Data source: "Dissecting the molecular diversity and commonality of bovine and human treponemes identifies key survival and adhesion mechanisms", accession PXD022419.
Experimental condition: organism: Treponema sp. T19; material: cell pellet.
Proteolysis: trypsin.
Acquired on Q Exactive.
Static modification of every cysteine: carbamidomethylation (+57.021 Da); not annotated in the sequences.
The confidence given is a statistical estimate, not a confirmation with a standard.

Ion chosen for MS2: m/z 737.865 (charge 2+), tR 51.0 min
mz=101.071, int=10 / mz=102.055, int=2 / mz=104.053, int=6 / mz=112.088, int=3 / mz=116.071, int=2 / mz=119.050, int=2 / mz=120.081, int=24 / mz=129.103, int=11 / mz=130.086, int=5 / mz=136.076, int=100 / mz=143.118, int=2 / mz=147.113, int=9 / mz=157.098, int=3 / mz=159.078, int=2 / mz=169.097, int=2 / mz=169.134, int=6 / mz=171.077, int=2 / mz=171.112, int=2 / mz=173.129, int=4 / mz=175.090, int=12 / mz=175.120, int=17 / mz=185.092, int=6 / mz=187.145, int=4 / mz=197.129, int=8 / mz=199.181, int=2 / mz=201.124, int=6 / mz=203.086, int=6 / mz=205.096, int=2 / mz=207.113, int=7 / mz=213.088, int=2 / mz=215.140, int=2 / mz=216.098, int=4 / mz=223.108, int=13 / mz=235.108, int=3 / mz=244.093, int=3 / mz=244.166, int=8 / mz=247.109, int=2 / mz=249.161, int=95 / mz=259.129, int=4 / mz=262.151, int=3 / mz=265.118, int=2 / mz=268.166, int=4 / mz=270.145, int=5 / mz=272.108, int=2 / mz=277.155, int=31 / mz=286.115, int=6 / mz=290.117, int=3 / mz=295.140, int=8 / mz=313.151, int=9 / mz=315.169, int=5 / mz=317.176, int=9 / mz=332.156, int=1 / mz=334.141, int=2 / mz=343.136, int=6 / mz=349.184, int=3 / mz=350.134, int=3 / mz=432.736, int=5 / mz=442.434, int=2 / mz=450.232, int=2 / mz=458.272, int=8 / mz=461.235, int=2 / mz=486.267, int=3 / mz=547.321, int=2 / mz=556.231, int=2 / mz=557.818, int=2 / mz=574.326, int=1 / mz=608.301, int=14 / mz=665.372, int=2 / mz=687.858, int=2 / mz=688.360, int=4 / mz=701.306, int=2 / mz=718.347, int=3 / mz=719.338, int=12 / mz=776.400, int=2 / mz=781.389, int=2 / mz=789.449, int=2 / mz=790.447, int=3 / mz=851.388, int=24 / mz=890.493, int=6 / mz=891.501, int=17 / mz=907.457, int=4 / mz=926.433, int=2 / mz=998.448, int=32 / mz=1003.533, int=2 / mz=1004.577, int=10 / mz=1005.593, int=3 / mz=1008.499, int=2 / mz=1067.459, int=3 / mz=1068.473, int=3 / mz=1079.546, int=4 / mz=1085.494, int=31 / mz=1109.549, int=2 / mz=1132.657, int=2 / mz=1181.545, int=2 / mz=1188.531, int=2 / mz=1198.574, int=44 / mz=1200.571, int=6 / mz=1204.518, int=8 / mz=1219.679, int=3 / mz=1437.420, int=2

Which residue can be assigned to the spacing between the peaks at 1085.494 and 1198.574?
The interval measures 113.080 and matches leucine or isoleucine (L/I), residue mass 113.084.

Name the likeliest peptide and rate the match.
YILSFDQGTTSSR
Reliability: confident, 99%

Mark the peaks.
101.071  immonium Q
112.088  immonium R-NH3
120.081  immonium F
136.076  immonium Y
159.078  internal-GT
173.129  internal-LS-CO
175.120  y1
201.124  internal-LS
207.113  internal-SF-CO
216.098  internal-DQ-CO
235.108  internal-SF
244.093  internal-DQ
249.161  a2
262.151  y2
277.155  b2
332.156  y3-NH3
349.184  y3
350.134  internal-SFD
450.232  y4
608.301  y6
718.347  y7-H2O
719.338  y7-NH3
851.388  y8
998.448  y9
1085.494  y10
1181.545  y11-NH3
1198.574  y11

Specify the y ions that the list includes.
y1, y2, y3, y4, y6, y8, y9, y10 and y11.

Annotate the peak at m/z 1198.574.
The identity of the m/z 1198.574 peak is y11: the last 11 residues (LSFDQGTTSSR), charge 1+.

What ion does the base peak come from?
For m/z 136.076, the assignment is immonium Y: the immonium ion of tyrosine.

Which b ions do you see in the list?
b2.